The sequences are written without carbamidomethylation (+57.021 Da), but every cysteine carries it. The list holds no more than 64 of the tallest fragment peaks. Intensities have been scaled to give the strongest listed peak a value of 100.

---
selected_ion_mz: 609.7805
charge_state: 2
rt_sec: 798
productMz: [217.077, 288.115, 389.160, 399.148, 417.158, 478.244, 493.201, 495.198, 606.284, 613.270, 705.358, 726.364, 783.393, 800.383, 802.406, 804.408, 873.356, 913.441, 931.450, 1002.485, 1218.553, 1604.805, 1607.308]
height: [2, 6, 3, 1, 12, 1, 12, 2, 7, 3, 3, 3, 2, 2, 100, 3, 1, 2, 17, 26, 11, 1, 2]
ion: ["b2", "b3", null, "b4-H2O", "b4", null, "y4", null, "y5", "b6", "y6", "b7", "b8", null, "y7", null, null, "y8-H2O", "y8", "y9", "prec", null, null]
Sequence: SEAEPVIGCEK, confident, 99%
Chemical formula: C50H83N13O20S; Calculated mass: 1217.5598 Da; From protein: Uncharacterized protein (PDIGIT_LOCUS2445, A0A9W4U3W4); Location: 314-324; Precursor neutral mass: 1217.546 Da

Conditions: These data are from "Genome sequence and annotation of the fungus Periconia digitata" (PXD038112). The sample analysed here came from Periconia digitata. Experimental condition: strain: Y3 (CNCM I-4278); material: mycelium. Proteolytic enzyme: trypsin. Tandem mass spectra were obtained on timsTOF Pro.